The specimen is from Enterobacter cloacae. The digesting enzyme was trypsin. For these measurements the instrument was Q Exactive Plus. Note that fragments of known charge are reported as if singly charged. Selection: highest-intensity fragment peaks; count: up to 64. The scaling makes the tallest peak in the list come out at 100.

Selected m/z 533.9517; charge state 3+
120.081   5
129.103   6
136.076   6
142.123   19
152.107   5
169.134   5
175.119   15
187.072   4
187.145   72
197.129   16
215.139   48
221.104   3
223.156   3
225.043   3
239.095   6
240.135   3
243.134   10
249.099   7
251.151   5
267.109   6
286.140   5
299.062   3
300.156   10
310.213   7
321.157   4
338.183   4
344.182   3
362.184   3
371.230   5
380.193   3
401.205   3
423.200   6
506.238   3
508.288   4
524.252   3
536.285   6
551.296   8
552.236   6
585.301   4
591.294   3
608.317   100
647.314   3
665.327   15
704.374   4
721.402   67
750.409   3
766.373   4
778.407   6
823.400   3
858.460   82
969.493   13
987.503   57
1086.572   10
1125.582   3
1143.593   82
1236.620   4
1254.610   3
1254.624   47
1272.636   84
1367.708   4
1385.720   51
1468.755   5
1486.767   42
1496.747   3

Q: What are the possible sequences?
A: {"ITIEGVEHLGGGVYR": "90%"}

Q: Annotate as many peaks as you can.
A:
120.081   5 n/a
129.103   6 n/a
136.076   6 imm(Y)
142.123   19 n/a
152.107   5 n/a
169.134   5 n/a
175.119   15 y1
187.072   4 internal-EG
187.145   72 a2
197.129   16 b2-H2O
215.139   48 b2
221.104   3 n/a
223.156   3 internal-HL-CO
225.043   3 n/a
239.095   6 n/a
240.135   3 n/a
243.134   10 internal-IE
249.099   7 internal-EH-H2O
251.151   5 internal-HL
267.109   6 internal-EH
286.140   5 internal-EGV
299.062   3 n/a
300.156   10 internal-IEG
310.213   7 b3-H2O
321.157   4 y2-NH3
338.183   4 y2
344.182   3 internal-TIE
362.184   3 internal-EHL-H2O
371.230   5 n/a
380.193   3 internal-EHL
401.205   3 internal-TIEG
423.200   6 internal-GVEH
506.238   3 n/a
508.288   4 n/a
524.252   3 n/a
536.285   6 n/a
551.296   8 y5
552.236   6 n/a
585.301   4 n/a
591.294   3 y6-NH3
608.317   100 y6
647.314   3 n/a
665.327   15 n/a
704.374   4 y7-NH3
721.402   67 y7
750.409   3 n/a
766.373   4 n/a
778.407   6 n/a
823.400   3 n/a
858.460   82 y8
969.493   13 y9-H2O
987.503   57 y9
1086.572   10 y10
1125.582   3 y11-H2O
1143.593   82 y11
1236.620   4 n/a
1254.610   3 n/a
1254.624   47 y12-H2O
1272.636   84 y12
1367.708   4 y13-H2O
1385.720   51 y13
1468.755   5 y14-H2O
1486.767   42 y14
1496.747   3 n/a

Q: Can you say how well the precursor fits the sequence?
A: Computed m/z 533.9545, giving -5.2 ppm error.

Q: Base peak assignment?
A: Ion: y6. m/z: 608.317. Corresponds to the last 6 residues (GGGVYR), charge 1+.

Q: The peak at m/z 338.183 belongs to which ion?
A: Identity of m/z 338.183: y2 - the last 2 residues (YR), charge 1+.

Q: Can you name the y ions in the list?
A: y1, y2, y5, y6, y7, y8, y9, y10, y11, y12, y13 and y14.